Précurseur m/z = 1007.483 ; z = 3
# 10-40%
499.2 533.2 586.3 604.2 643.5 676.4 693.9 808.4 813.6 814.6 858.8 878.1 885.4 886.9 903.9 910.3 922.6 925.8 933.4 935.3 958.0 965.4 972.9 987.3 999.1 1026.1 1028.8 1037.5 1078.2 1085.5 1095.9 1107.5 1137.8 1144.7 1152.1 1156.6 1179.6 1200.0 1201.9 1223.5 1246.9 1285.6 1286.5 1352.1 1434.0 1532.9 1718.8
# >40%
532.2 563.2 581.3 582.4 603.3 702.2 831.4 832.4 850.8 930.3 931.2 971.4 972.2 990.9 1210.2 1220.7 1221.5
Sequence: (tmt)-VC(triox)TLNYGQEFGNLC(cam)TIVEVADQNR (85%)
Modifications: a TMT 6/10/11-plex tag on the N-terminus, trioxidation on C2 and carbamidomethylation on C14
Calculated mass: 3019.4218 Da
Taxon: Paratrimastix pyriformis
Neutral mass: 3019.427 Da
Peak identities:
* 532.2 = y4
* 533.2 = y4 iso1
* 581.3 = b3
* 586.3 = y5-NH3
* 603.3 = y5
* 604.2 = y5 iso1
* 676.4 = b4-H2O
* 808.4 = b5
* 831.4 = y7
* 858.8 = b13++
* 971.4 = b6
* 1095.9 = b17++
* 1144.7 = y10
* 1156.6 = b8
* 1220.7 = y21++
* 1285.6 = b9
* 1718.8 = y15-NH3

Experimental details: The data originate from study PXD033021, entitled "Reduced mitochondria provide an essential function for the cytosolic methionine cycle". Sampled organism(s): Paratrimastix pyriformis. Sample conditions: material: cells; tmt channels: differential centrifugation subcellular fractions (LOPIT). Proteolysis was carried out with trypsin. MS2 spectra: CID, acquired on Orbitrap Fusion. The fragment scans are low resolution (about ±0.5 m/z).